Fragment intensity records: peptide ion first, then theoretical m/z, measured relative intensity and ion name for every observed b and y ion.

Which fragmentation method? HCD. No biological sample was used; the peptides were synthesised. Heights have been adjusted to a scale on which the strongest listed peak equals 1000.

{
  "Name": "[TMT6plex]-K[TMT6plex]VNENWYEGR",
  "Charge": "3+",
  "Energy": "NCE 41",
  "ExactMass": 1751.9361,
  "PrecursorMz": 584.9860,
  "ms2": [[175.119, 420, "y1+"], [232.140, 840, "y2+"], [294.218, 270, "b1++"], [343.752, 110, "b2++"], [361.183, 130, "y3+"], [400.773, 250, "b3++"], [465.295, 300, "b4++"], [522.316, 1000, "b5++"], [524.246, 180, "y4+"], [534.231, 20, "y8++"], [587.428, 90, "b1+"], [615.356, 230, "b6++"], [696.887, 20, "b7++"], [710.326, 170, "y5+"], [761.409, 30, "b8++"], [800.539, 20, "b3+"], [824.369, 200, "y6+"], [929.582, 40, "b4+"], [953.411, 70, "y7+"], [1043.625, 140, "b5+"], [1067.454, 100, "y8+"], [1166.522, 140, "y9+"]]
}

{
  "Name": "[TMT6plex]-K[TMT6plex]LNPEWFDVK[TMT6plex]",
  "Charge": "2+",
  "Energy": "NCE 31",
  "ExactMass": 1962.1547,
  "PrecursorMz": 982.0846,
  "ms2": [[376.276, 362, "y1+"], [475.344, 1000, "y2+"], [520.829, 34, "b5++"], [587.428, 345, "b1+"], [590.371, 138, "y3+"], [613.869, 34, "b6++"], [687.403, 17, "b7++"], [700.512, 190, "b2+"], [737.440, 155, "y4+"], [744.916, 224, "b8++"], [794.450, 69, "b9++"], [814.555, 483, "b3+"], [923.519, 190, "y5+"], [1040.651, 224, "b5+"], [1149.614, 414, "y7+"], [1226.730, 103, "b6+"], [1263.657, 172, "y8+"], [1373.798, 86, "b7+"], [1376.741, 155, "y9+"], [1488.825, 621, "b8+"], [1587.894, 121, "b9+"]]
}

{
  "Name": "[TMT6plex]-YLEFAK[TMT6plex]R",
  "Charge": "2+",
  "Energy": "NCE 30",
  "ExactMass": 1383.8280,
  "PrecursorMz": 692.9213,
  "ms2": [[175.119, 1000, "y1+"], [375.745, 250, "y4++"], [393.234, 610, "b1+"], [496.808, 100, "y6++"], [506.318, 330, "b2+"], [532.377, 70, "y2+"], [603.414, 80, "y3+"], [605.865, 270, "b6++"], [635.360, 640, "b3+"], [750.482, 530, "y4+"], [782.429, 120, "b4+"], [853.466, 100, "b5+"], [879.525, 360, "y5+"], [992.609, 570, "y6+"], [1210.724, 810, "b6+"]]
}

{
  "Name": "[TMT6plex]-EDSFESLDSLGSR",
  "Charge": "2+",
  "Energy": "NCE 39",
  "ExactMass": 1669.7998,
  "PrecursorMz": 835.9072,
  "ms2": [[175.119, 260, "y1+"], [262.151, 40, "y2+"], [319.172, 60, "y3+"], [359.213, 220, "b1+"], [432.257, 80, "y4+"], [474.240, 480, "b2+"], [519.289, 1000, "y5+"], [561.272, 170, "b3+"], [634.315, 50, "y6+"], [708.340, 140, "b4+"], [747.400, 30, "y7+"], [834.432, 160, "y8+"], [837.383, 250, "b5+"], [924.415, 170, "b6+"], [963.474, 50, "y9+"], [1037.499, 40, "b7+"], [1110.543, 30, "y10+"], [1152.526, 220, "b8+"], [1197.575, 210, "y11+"], [1239.558, 50, "b9+"], [1312.602, 80, "y12+"], [1352.642, 10, "b10+"], [1409.663, 10, "b11+"], [1496.695, 30, "b12+"]]
}

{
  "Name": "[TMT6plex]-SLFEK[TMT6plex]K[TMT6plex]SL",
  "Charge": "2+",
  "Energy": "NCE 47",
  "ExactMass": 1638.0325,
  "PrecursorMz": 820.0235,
  "ms2": [[317.202, 1000, "b1+"], [430.286, 530, "b2+"], [467.328, 30, "y4++"], [531.850, 10, "y5++"], [576.392, 180, "y3+"], [577.355, 280, "b3+"], [605.384, 10, "y6++"], [706.397, 300, "b4+"], [933.650, 50, "y4+"], [1062.692, 40, "y5+"], [1063.655, 80, "b5+"], [1209.761, 30, "y6+"], [1322.845, 20, "y7+"]]
}

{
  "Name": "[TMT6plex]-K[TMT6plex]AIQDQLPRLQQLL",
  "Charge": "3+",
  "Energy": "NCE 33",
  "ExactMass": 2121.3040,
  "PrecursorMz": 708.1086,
  "ms2": [[329.736, 111, "b2++"], [386.278, 333, "b3++"], [450.308, 222, "b4++"], [507.821, 1000, "b5++"], [571.850, 444, "b6++"], [628.392, 444, "b7++"], [867.541, 333, "y7+"], [875.541, 111, "b11++"], [939.570, 222, "b12++"], [1108.684, 222, "y9+"]]
}

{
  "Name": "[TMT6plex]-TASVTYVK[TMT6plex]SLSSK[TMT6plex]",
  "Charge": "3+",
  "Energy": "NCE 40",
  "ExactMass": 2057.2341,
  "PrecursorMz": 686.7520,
  "ms2": [[331.218, 350, "b1+"], [332.216, 60, "y4++"], [376.276, 1000, "y1+"], [402.255, 220, "b2+"], [463.308, 170, "y2+"], [489.287, 420, "b3+"], [550.340, 420, "y3+"], [554.361, 210, "y6++"], [588.355, 340, "b4+"], [603.895, 130, "y7++"], [654.900, 500, "b8++"], [663.424, 220, "y4+"], [685.426, 170, "y8++"], [689.403, 350, "b5+"], [698.416, 160, "b9++"], [735.950, 250, "y9++"], [750.456, 480, "y5+"], [754.958, 90, "b10++"], [785.484, 110, "y10++"], [798.474, 120, "b11++"], [829.000, 160, "y11++"], [841.990, 70, "b12++"], [852.466, 300, "b6+"], [864.519, 180, "y12++"], [1107.714, 190, "y6+"]]
}

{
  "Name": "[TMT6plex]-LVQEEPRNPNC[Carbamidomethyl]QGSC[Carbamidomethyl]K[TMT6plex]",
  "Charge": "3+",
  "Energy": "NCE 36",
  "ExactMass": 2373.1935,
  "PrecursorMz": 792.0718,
  "ms2": [[343.254, 280, "b1+"], [376.276, 240, "y1+"], [442.323, 190, "b2+"], [536.306, 60, "y2+"], [541.314, 100, "b7++"], [570.381, 100, "b3+"], [590.276, 40, "y8++"], [598.335, 60, "b8++"], [623.338, 80, "y3+"], [646.862, 30, "b9++"], [680.360, 190, "y4+"], [699.424, 230, "b4+"], [703.883, 20, "b10++"], [773.874, 1000, "y11++"], [783.898, 30, "b11++"], [808.418, 70, "y5+"], [828.466, 570, "b5+"], [838.396, 140, "y12++"], [876.438, 30, "b13++"], [902.917, 60, "y13++"], [966.946, 180, "y14++"], [968.449, 80, "y6+"], [1016.481, 230, "y15++"], [1082.492, 40, "y7+"], [1179.545, 190, "y8+"], [1293.588, 70, "y9+"]]
}